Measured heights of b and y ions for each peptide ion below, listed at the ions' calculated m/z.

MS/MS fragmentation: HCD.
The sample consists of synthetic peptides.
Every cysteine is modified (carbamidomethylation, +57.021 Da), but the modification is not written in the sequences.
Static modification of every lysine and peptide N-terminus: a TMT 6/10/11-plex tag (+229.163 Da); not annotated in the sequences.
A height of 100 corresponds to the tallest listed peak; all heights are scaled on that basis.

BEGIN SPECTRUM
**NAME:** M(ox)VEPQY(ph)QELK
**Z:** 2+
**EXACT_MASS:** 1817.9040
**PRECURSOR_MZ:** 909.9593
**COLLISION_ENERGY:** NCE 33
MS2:
Mz 376.276 Int 100 (y1)
Mz 377.206 Int 49 (b1)
Mz 476.274 Int 30 (b2)
Mz 489.360 Int 47 (y2)
Mz 605.317 Int 74 (b3)
Mz 607.805 Int 15 (y7^2)
Mz 618.402 Int 19 (y3)
Mz 702.369 Int 1 (b4)
Mz 746.461 Int 13 (y4)
Mz 830.428 Int 6 (b5)
Mz 989.491 Int 8 (y5)
Mz 1073.458 Int 2 (b6)
Mz 1201.516 Int 1 (b7)
Mz 1214.602 Int 60 (y7)
Mz 1330.559 Int 3 (b8)
Mz 1343.645 Int 6 (y8)
Mz 1442.713 Int 8 (y9)
END SPECTRUM

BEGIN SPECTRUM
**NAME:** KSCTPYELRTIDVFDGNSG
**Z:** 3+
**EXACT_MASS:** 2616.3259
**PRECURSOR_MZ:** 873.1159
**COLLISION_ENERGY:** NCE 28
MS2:
Mz 163.071 Int 41 (y2)
Mz 277.114 Int 15 (y3)
Mz 417.749 Int 22 (b3^2)
Mz 449.163 Int 11 (y5)
Mz 468.273 Int 63 (b4^2)
Mz 596.231 Int 11 (y6)
Mz 598.331 Int 22 (b6^2)
Mz 662.852 Int 52 (b7^2)
Mz 719.394 Int 22 (b8^2)
Mz 797.445 Int 15 (b9^2)
Mz 904.511 Int 33 (b11^2)
Mz 962.024 Int 100 (b12^2)
Mz 1011.558 Int 70 (b13^2)
Mz 1085.093 Int 63 (b14^2)
Mz 1142.606 Int 67 (b15^2)
Mz 1171.117 Int 67 (b16^2)
Mz 1228.138 Int 56 (b17^2)
Mz 1682.802 Int 15 (y15)
END SPECTRUM

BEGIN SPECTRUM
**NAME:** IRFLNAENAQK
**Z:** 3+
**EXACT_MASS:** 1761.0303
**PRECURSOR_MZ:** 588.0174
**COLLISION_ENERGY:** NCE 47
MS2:
Mz 250.181 Int 38 (b2^2)
Mz 323.716 Int 7 (b3^2)
Mz 343.254 Int 34 (b1)
Mz 376.276 Int 100 (y1)
Mz 380.258 Int 4 (b4^2)
Mz 437.279 Int 33 (b5^2)
Mz 472.798 Int 13 (b6^2)
Mz 499.355 Int 13 (b2)
Mz 504.334 Int 39 (y2)
Mz 537.319 Int 27 (b7^2)
Mz 575.371 Int 26 (y3)
Mz 594.340 Int 23 (b8^2)
Mz 629.859 Int 5 (b9^2)
Mz 646.424 Int 4 (b3)
Mz 689.414 Int 16 (y4)
Mz 759.508 Int 5 (b4)
Mz 818.457 Int 7 (y5)
Mz 873.551 Int 18 (b5)
Mz 889.494 Int 7 (y6)
Mz 944.588 Int 5 (b6)
Mz 1073.630 Int 10 (b7)
Mz 1187.673 Int 5 (b8)
END SPECTRUM